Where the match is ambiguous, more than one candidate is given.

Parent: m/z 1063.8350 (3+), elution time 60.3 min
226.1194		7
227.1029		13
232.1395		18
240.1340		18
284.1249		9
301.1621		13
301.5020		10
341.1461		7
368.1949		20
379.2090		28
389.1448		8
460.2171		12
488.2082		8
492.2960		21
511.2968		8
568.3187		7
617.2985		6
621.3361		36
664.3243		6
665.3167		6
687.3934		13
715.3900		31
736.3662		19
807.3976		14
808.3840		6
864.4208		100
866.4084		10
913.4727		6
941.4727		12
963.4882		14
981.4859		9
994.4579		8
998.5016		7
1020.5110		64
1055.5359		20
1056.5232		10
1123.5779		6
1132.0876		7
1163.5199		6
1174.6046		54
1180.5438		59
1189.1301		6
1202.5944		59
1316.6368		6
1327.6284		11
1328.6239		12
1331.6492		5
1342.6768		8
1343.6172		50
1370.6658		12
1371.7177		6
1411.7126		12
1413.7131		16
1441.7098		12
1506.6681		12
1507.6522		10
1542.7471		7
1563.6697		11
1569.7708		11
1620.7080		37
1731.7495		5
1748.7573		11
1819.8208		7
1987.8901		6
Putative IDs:
* GSRPLGFPEGGFPAAQGGYYC[Carbamidomethyl]GVGADEIFGR [secure, 99%]
Calculated monoisotopic mass: 3188.4774 Da; Explained intensity: 81%; Cleavages seen: 24 of 30; From protein: Glutamine synthetase (OGH68_09730, A0ABY6I683); Order taken from the database: G1-R3, P4-L5, P8-E9, P13-A14, G30-R31
Labelled peaks:
| m/z | ion |
|---|---|
| 227.1029 | int(PE) |
| 232.1395 | y2+ |
| 240.1340 | int(PAA) |
| 284.1249 | int(PEG) |
| 301.1621 | b3+ |
| 341.1461 | int(PEGG) |
| 368.1949 | int(PAAQ) |
| 379.2090 | y3+ |
| 492.2960 | y4+ |
| 511.2968 | b5+ |
| 568.3187 | b6+ |
| 621.3361 | y5+ |
| 687.3934 | a7+ |
| 715.3900 | b7+ |
| 736.3662 | y6+ |
| 807.3976 | y7+ |
| 864.4208 | y8+ |
| 941.4727 | b9+ |
| 963.4882 | y9+ |
| 981.4859 | b10-NH3+ |
| 994.4579 | y19++ |
| 998.5016 | b10+ |
| 1020.5110 | y10+ |
| 1055.5359 | b11+ |
| 1163.5199 | b23++ |
| 1174.6046 | a12+ |
| 1180.5438 | y11+ |
| 1202.5944 | b12+ |
| 1343.6172 | y12+ |
| 1370.6658 | b14+ |
| 1441.7098 | b15+ |
| 1506.6681 | y13+ |
| 1563.6697 | y14+ |
| 1569.7708 | b16+ |
| 1620.7080 | y15+ |
| 1731.7495 | y16-NH3+ |
| 1748.7573 | y16+ |
| 1819.8208 | y17+ |
| 1987.8901 | y19+ |

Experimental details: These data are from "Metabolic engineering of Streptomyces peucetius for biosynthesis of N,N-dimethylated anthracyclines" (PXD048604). Taxon: Streptomyces peucetius subsp. caesius. The proteins had been digested by trypsin. Fragmentation: HCD; instrument: Q Exactive HF.